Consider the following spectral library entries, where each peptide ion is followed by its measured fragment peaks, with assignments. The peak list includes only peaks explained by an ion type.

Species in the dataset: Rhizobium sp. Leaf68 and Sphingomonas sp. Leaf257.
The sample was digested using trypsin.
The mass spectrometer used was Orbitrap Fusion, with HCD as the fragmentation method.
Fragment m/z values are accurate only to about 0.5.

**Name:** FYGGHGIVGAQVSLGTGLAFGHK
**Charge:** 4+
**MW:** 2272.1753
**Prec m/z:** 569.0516
       m/z          I        Ion
--------------------------------
    120.11        100     imm. F
    136.08         50     imm. Y
    283.12         53         a2
    311.20         17         b2
    341.25         14         y3
    365.37         11       y7++
    444.44         26       y9++
    480.44         12      b10++
    488.51         32         y4
    489.35         13 y4 isotope
    501.05         16      y10++
    535.53         18 b11-H2O++ or y11-H2O++
    544.43         37 b11++ or y11++
    559.32         32         y5
    560.27         10 y5 isotope
    593.98         15 b12++ or y12++
    619.34         16         b6
    628.41          9  b13-H2O++
    672.41         10         y6
    729.43         32         y7
    730.43         14 y7 isotope
    732.41         18         b7
    830.49         17         y8
    831.47         25         b8
    869.51         15     y9-H2O
    887.56         56         y9
    959.48         11        b10
   1000.59         13        y10
   1087.58         23 b11 or y11
Probability correct: 99%

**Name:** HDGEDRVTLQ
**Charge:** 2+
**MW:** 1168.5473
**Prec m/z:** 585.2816
       m/z          I        Ion
--------------------------------
    129.04         11     y1-H2O
    130.09         19     y1-NH3
    147.12         42         y1
    253.10         89         b2
    260.11          9         y2
    455.85         39       b8++
    512.27         31       b9++
    576.36         81    p-H2O++
    616.39         18         y5
    713.41          9     y6-H2O
    731.38         15         y6
    910.39         10         b8
    917.54         90         y8
    918.54         18 y8 isotope
    995.50          9         a9
   1023.45          9         b9
   1032.51        100         y9
   1033.50         21 y9 isotope
Probability correct: 99%